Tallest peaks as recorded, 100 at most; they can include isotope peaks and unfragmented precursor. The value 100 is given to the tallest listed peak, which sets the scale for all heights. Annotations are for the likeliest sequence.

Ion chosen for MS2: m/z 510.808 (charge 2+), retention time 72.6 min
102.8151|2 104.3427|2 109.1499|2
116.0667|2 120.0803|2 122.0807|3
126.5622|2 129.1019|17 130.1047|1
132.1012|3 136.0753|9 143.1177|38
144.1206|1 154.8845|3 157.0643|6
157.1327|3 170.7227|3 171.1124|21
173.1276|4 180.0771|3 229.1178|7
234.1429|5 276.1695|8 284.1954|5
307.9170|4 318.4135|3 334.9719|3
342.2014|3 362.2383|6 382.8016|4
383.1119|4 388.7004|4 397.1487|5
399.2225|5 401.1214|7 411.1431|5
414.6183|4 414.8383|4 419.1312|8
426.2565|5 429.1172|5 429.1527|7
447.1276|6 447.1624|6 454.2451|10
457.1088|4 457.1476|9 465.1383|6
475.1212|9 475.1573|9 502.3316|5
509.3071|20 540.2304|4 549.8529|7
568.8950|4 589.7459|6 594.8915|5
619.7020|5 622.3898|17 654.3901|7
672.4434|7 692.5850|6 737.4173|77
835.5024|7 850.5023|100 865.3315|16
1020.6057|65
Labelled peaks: y2 +SK at 234.14; y3 +K at 362.24; y5 +IF at 622.39; y6 +D at 737.42; y7 +L at 850.50; b2 +GL at 171.11; b3 +L at 284.20; b4 +D at 399.22; y1-H2O at 129.10; a2 at 143.12; precursor at 1020.61; int. LD at 229.12; int. FK at 276.17; int. LLD at 342.20; immonium F at 120.08; y1-H2O M+1 at 130.10; a2 M+1 at 144.12
Possible sequences:
- GLLDIFKSK: 98%
Elemental formula: C48H81N11O13; Matched intensity: 58%; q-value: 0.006; Source protein: Rab3 GTPase-activating protein catalytic subunit (RAB3GAP1, Q15042); Protein positions: 207-215; Measured neutral mass: 1019.601 Da

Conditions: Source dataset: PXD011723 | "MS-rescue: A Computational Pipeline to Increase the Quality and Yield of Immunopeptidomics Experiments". The sample originates from Homo sapiens. Experimental condition: strain: Jurkat; material: cells; health: T-cell acute lymphoblastic leukemia; treatment: lysis with sodium deoxycholate; dose: 0.25% (w/v); extract: HLA class I immunoprecipitation (W6/32); fraction: pooled odd fractions. No protease digestion was performed before the peptides were measured. The mass spectrometer used for acquisition was Orbitrap Fusion Lumos.